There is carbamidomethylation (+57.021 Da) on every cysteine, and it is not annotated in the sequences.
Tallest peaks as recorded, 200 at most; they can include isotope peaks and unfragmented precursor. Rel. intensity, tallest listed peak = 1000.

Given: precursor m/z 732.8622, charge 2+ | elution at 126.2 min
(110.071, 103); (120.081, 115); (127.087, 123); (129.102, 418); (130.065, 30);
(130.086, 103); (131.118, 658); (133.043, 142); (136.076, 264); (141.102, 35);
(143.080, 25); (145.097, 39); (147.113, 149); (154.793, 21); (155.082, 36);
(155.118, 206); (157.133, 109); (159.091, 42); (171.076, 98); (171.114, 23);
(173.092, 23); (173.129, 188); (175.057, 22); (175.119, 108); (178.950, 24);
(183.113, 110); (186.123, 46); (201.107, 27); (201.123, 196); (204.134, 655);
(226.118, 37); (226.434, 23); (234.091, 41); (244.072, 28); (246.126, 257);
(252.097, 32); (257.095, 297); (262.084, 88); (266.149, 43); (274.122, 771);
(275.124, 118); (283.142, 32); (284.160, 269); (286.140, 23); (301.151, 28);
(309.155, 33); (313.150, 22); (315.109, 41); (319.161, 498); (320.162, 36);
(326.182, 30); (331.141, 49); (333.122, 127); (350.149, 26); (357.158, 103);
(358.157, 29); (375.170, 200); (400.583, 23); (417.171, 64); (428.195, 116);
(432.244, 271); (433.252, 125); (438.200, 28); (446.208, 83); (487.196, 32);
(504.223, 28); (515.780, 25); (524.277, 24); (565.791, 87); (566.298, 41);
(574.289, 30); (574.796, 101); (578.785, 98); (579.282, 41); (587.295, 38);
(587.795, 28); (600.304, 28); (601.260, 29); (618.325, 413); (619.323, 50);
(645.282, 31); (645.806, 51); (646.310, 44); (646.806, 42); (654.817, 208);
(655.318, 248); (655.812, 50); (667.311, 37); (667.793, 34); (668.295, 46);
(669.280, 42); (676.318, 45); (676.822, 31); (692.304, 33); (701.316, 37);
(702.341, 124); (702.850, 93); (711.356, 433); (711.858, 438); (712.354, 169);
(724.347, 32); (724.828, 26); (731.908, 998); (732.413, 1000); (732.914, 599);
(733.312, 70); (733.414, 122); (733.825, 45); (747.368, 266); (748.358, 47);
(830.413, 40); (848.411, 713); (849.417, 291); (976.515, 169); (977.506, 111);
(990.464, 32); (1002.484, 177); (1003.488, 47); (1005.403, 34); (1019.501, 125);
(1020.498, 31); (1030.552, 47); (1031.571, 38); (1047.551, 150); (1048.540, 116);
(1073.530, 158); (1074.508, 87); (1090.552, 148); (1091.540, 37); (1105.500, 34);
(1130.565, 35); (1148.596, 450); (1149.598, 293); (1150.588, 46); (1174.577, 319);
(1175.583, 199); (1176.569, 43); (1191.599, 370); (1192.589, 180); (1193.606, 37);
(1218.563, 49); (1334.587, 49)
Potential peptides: {"ICTAK(carb)TEWLDGK": 0.99}
Mods: carbamylation on K5
Formula: C63H101N17O21S
Calculated monoisotopic mass: 1463.7079 Da
Intensity explained: 41%
Precursor neutral mass: 1463.710 Da
Annotated peaks:
147.11 → y1
204.13 → y2
319.16 → y3
432.24 → y4
618.33 → y5
747.37 → y6
848.41 → y7
1090.55 → y9
1191.60 → y10
676.32 → y11^2+
274.12 → b2
375.17 → b3
446.21 → b4
129.10 → y1-18
130.09 → y1-17
186.12 → y2-18
301.15 → y3-18
1002.48 → y8-17
1073.53 → y9-17
1174.58 → y10-17
587.30 → y10-18^2+
667.31 → y11-18^2+
357.16 → b3-18
428.20 → b4-18
246.13 → a2
724.35 → prec-17^2+
145.10 → int(TA-28)
155.08 → int(TA-18)
173.09 → int(TA)
234.09 → int(CT-28)
244.07 → int(CT-18)
262.08 → int(CT)
286.14 → int(LDG)
315.11 → int(CTA-18)
333.12 → int(CTA)
504.22 → int(CTAK(carb))
133.04 → immonium C(cam)
159.09 → immonium W
275.12 → b2 13C
320.16 → y3 13C
587.80 → y10-18^2+ 13C
619.32 → y5 13C
676.82 → y11^2+ 13C
849.42 → y7 13C
1003.49 → y8-17 13C
1175.58 → y10-17 13C

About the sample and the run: The sample is from Homo sapiens. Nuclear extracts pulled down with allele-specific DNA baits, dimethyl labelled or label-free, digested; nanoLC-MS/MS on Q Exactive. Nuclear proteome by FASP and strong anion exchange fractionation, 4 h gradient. Experimental condition: strain: LoVo. Fragmentation | HCD.